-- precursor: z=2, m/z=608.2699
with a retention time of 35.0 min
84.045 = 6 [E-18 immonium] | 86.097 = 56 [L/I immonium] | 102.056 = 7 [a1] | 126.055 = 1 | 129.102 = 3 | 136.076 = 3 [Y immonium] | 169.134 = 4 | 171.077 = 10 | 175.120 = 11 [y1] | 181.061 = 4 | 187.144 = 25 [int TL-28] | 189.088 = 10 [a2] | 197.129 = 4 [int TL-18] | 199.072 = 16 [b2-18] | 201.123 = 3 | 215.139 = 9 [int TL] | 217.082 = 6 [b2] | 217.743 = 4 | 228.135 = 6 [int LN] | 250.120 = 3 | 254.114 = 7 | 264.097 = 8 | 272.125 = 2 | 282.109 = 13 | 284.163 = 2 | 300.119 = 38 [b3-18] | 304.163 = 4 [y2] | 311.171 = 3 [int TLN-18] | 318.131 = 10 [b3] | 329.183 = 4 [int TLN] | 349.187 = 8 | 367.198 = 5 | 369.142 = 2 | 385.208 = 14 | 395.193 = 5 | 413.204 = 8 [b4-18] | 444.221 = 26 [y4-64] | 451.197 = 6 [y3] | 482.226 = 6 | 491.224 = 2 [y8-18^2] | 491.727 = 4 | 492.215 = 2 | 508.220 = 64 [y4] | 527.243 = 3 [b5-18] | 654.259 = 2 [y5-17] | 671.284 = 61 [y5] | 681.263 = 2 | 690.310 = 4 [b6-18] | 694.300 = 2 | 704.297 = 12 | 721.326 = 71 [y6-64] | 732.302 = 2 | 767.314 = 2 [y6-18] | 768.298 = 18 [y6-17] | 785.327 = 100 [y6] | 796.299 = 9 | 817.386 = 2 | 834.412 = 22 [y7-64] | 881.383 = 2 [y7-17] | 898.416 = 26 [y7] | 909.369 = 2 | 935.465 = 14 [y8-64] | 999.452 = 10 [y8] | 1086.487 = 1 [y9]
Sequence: ESTLNYGM(ox)ER
Posterior probability: 99%
PTMs: oxidation on M8
Calculated monoisotopic mass: 1214.5238 Da
Share of listed intensity explained: 83%
Bonds covered: 9 of 9
From protein: Coatomer subunit beta' (COPB2, P35606)
Residues: 264-273
Protein's organism: Homo sapiens
Observed mass: 1214.525 Da
Residues the ladder does not order: none

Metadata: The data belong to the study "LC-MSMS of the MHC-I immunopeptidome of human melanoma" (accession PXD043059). Material from Homo sapiens was analysed. Sample conditions: extract: MHC class I immunoprecipitated peptides. No protease digestion was performed before the peptides were measured. What were the spectra measured on? orbitrap.